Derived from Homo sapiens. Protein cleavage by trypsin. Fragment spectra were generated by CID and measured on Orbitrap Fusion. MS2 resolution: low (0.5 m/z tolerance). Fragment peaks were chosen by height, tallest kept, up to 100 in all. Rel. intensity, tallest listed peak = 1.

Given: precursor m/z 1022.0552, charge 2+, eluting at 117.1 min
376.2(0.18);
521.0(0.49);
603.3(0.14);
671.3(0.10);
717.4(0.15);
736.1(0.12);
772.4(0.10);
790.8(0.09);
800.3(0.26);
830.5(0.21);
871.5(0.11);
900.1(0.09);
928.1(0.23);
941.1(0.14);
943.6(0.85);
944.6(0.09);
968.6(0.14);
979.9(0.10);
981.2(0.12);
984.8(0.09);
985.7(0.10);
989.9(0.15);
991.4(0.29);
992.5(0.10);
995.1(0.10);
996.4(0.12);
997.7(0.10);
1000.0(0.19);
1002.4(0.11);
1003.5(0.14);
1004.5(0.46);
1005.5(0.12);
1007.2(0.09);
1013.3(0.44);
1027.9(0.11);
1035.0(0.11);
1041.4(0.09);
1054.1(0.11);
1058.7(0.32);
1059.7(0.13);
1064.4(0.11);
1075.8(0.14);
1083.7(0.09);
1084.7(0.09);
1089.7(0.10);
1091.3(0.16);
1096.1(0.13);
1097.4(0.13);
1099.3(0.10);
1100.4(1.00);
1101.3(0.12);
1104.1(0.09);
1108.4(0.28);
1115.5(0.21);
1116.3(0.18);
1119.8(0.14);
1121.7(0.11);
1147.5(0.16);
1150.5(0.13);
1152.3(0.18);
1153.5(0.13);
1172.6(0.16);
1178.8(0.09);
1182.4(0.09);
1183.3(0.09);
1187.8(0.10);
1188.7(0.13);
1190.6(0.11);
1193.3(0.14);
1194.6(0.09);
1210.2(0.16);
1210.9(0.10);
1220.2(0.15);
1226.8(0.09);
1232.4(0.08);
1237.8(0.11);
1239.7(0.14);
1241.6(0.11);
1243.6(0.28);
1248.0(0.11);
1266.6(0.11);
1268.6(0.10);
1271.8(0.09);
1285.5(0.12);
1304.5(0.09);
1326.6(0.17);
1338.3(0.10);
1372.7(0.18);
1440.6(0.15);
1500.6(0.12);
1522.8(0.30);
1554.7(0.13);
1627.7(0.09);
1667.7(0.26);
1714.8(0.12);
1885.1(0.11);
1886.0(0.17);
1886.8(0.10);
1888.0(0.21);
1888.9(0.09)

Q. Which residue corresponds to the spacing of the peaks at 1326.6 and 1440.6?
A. Observed 114.0, residue mass 114.0, matched to asparagine (N).

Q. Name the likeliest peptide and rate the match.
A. GRDTLQEANDILNNLK[TMT6plex]
Conf.: firm

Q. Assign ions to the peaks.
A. y1+ 376.2 | y3+ 603.3 | b6+ 671.3 | y4+ 717.4 | a7+ 772.4 | b7+ 800.3 | y5+ 830.5 | b8+ 871.5 | y6+ 943.6 | y6+ 13C 944.6 | prec-H2O++ 1013.3 | y7+ 1058.7 | y7+ 13C 1059.7 | b10+ 1100.4 | b10+ 13C 1101.3 | y8+ 1172.6 | y9+ 1243.6 | b12+ 1326.6 | y10+ 1372.7 | b13+ 1440.6 | y11+ 1500.6 | b14+ 1554.7 | b15+ 1667.7 | y13+ 1714.8

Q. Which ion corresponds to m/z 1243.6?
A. m/z 1243.6 is y9+: the last 9 residues (ANDILNNLK), charge 1+.

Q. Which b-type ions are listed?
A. b6, b7, b8, b10, b12, b13, b14 and b15.

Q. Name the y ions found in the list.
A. y1, y3, y4, y5, y6, y7, y8, y9, y10, y11 and y13.